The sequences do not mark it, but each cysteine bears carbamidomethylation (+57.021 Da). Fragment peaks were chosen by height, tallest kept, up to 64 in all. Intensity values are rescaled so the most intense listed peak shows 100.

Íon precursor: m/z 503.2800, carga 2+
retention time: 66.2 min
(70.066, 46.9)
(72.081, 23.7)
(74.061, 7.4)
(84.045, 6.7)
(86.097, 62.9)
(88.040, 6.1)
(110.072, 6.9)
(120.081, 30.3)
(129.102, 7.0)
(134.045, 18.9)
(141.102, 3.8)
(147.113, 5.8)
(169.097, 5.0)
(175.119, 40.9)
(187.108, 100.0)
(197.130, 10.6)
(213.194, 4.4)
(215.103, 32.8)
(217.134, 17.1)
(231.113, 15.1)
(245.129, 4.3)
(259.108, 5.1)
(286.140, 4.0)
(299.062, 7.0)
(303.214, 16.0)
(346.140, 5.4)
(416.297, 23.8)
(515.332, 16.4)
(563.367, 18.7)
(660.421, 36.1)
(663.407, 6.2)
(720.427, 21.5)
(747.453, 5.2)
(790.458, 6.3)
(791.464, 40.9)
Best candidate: [Gln->pyro-Glu]-QFSPFLKR (firm)
Chemical formula: C49H72N12O11
Calculated mass: 1004.5444 Da
Precursor error: +1.1 ppm
Cleavages seen: 6 of 7
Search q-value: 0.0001
Observed mass: 1004.545 Da
Order not fixed by the main ion series: Q1-F2
Peak identities:
| m/z | ion |
|---|---|
| 86.097 | immonium L/I |
| 70.066 | immonium P |
| 175.119 | y1 |
| 660.421 | y5 |
| 120.081 | immonium F |
| 416.297 | y3 |
| 563.367 | y4 |
| 217.134 | int PF-CO |
| 303.214 | y2 |
| 231.113 | a2 |
| 84.045 | a1 |
| 346.140 | b3 |
| 747.453 | y6 |
| 259.108 | b2 |
| 245.129 | int PF |

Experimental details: Origin (species): Microbacterium sp. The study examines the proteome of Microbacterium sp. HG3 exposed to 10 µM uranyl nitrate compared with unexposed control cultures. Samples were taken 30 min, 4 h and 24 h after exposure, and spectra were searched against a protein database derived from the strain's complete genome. Sample details: strain: HG3. Enzyme used for proteolysis: trypsin. The peptides were measured on Q Exactive HF.